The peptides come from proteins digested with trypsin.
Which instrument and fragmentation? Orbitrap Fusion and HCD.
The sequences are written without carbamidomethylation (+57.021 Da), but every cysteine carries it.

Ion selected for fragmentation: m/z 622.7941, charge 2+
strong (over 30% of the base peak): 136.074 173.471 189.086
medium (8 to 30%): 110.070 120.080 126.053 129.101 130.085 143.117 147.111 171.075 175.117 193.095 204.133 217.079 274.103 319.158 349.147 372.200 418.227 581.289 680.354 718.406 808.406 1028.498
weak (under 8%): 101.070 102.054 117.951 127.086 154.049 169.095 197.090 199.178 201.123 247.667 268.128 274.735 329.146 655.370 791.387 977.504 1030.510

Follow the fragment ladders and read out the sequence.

The neutral mass is 1243.574 Da for the 2+ precursor at m/z 622.7941.

y ladder (C-terminus first), start = water + proton (19.018):
y1 147.111: +128.093 = K
y2 204.133: +57.022 = G
y3 319.158: +115.025 = a gap consistent with D
y4 418.227: +99.069 = V
y5 581.289: +163.062 = Y
y6 680.354: +99.065 = V
y7 808.406: +128.052 = Q
y9 1028.498: +220.092 = a gap (could be G + Y, in either order)
End of the y ladder to MH+: 216.08 = a gap (could be D + T, or E + S, in either order)

Reading from the N-terminal end, the b series starts at a proton (1.007):
b2 217.079: +216.072 = a gap (could be D + T, or E + S, in either order)
b3 274.103: +57.024 = G

Joining the ladders at b 274.103 and y 808.406: 163.08 = Y

So far the sequence reads <gap 216.072>GYQVYV<gap 115.025>GK, with masses in place of the unread parts.

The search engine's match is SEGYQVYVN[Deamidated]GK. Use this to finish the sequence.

216.072: SE, 216.075 by calculation
115.025: N[Deamidated], 115.027 by calculation
Its calculated mass is 1243.572 Da, and the precursor gives 1243.574.

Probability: 99%
Explained peaks: 101.070 imm(Q), 102.054 imm(E), 129.101 y1-H2O, 130.085 y1-NH3, 136.074 imm(Y), 147.111 y1, 189.086 a2, 204.133 y2, 217.079 b2, 274.103 b3, 319.158 y3, 349.147 int GYQ, 418.227 y4, 581.289 y5, 680.354 y6, 791.387 y7-NH3, 808.406 y7, 1028.498 y9